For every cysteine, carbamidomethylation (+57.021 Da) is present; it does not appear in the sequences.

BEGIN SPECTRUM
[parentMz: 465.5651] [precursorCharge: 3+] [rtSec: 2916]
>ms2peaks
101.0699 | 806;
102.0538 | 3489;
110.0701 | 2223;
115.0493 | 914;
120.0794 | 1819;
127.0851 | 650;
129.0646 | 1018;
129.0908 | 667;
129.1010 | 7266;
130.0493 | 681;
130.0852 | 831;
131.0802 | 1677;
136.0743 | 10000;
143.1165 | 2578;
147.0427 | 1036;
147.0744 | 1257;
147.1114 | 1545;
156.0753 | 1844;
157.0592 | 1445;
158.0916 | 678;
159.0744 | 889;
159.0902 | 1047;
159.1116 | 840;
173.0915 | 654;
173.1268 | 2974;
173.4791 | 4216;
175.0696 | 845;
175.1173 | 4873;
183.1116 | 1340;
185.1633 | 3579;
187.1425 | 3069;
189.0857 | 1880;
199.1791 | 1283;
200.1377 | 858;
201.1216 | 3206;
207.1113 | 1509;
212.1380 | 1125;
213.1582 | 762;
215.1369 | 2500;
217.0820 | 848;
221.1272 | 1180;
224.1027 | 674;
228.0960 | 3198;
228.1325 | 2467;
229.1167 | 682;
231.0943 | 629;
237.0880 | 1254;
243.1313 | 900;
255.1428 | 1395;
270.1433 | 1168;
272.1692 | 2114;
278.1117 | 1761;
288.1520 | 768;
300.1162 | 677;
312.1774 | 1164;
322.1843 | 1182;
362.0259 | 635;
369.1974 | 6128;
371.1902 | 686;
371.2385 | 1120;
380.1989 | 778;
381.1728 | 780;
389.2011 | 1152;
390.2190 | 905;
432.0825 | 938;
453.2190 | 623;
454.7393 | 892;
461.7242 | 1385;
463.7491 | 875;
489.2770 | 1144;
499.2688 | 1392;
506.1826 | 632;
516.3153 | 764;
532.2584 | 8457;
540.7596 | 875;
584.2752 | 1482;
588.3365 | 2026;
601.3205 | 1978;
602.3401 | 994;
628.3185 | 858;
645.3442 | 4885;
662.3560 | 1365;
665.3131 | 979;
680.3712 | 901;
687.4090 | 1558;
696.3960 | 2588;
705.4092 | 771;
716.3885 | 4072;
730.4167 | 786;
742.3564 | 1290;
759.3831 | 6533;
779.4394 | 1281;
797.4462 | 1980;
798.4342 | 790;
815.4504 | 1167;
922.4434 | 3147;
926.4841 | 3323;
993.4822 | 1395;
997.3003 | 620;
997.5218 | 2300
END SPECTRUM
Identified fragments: 110.0701 is immonium H; 115.0493 is b2; 136.0743 is immonium Y; 158.0916 is y1-NH3; 175.1173 is y1; 200.1377 is a3; 228.1325 is b3; 270.1433 is internal LSS-H2O; 288.1520 is internal LSS; 312.1774 is y2; 369.1974 is y3; 380.1989 is y6²⁺; 461.7242 is y7²⁺; 532.2584 is y4; 540.7596 is y9²⁺; 584.2752 is y10²⁺; 628.3185 is y5-NH3; 645.3442 is y5; 742.3564 is y6-NH3; 759.3831 is y6; 922.4434 is y7; 993.4822 is y8
Proposed peptides:
1) GGLSSAYNLYGHR: confident
Formula: C61H91N19O19 | Explained intensity: 34% | Bonds covered: 11 of 12 | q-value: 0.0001 | Stretches of unproven order: none

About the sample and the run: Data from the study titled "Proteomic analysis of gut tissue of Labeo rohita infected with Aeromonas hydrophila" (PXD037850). Sampled organism(s): Labeo rohita. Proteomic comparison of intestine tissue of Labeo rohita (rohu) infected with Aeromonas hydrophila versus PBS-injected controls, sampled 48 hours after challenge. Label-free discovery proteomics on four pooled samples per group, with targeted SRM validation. Conditions of this sample: material: intestine tissue; treatment: vehicle (PBS injection); time: 48 hours post infection. The proteins had been digested by trypsin. Acquisition: HCD on Orbitrap Fusion.